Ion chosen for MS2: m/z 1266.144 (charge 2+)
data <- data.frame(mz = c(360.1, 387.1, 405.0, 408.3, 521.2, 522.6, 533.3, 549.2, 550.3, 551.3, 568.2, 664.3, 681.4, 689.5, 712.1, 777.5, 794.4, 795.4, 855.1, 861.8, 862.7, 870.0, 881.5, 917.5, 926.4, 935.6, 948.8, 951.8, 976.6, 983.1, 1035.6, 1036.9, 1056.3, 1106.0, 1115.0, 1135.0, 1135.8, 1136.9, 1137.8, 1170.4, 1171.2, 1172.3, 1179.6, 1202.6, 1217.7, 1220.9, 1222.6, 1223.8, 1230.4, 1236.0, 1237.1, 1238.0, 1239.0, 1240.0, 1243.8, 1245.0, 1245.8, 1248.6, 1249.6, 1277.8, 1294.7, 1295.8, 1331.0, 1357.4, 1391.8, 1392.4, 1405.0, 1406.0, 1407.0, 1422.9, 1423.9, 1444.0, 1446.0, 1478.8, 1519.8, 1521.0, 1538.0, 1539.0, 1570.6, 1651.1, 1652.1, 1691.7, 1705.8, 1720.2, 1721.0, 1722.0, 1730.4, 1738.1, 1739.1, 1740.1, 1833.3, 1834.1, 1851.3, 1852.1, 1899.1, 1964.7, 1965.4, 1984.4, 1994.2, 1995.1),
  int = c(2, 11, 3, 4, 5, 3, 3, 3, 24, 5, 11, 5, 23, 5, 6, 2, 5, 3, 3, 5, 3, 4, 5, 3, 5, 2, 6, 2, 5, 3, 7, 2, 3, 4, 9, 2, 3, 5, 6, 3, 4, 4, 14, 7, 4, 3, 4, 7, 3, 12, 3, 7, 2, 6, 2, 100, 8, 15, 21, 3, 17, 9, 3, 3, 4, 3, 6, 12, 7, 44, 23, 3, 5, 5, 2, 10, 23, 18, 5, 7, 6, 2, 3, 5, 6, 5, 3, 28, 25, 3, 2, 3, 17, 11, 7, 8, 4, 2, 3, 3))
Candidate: [+43.0058]-METYILSLDQGTTSSRAILFNK
Confidence in the match: fair
Neutral mass: 2530.273 Da
Explained peaks:
- b3-H2O, 387.1
- y3, 408.3
- b4-H2O, 550.3
- b4-H2O M+1, 551.3
- b4, 568.2
- b5, 681.4
- y13++, 712.1
- b6, 794.4
- b6 M+1, 795.4
- y7, 861.8
- y7 M+1, 862.7
- b7, 881.5
- y8, 948.8
- b8-H2O, 976.6
- y9, 1035.6
- y20++, 1115.0
- y10, 1136.9
- y21++, 1179.6
- b11 or y12, 1294.7
- y13-H2O, 1405.0
- y13-NH3, 1406.0
- y13-NH3 M+1, 1407.0
- y13, 1422.9
- y13 M+1, 1423.9
- b13-H2O, 1478.8
- y14-NH3, 1521.0
- y14, 1538.0
- y14 M+1, 1539.0
- y15, 1651.1
- y15 M+1, 1652.1
- y16-NH3, 1721.0
- y16-NH3 M+1, 1722.0
- y16, 1738.1
- y16 M+1, 1739.1
- y17-NH3, 1834.1
- y17, 1851.3
- y17 M+1, 1852.1
- b18-NH3, 1994.2
- b18-NH3 M+1, 1995.1

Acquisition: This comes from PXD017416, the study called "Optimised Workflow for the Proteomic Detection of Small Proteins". This one is from Bacillus subtilis subsp. subtilis str. 168. Sample conditions: strain: 168 trp+; material: cells; extract: Lys-C digest; method: LTQ Orbitrap Elite, CID. How were the ions fragmented? By CID. MS2 resolution: low (0.5 m/z tolerance).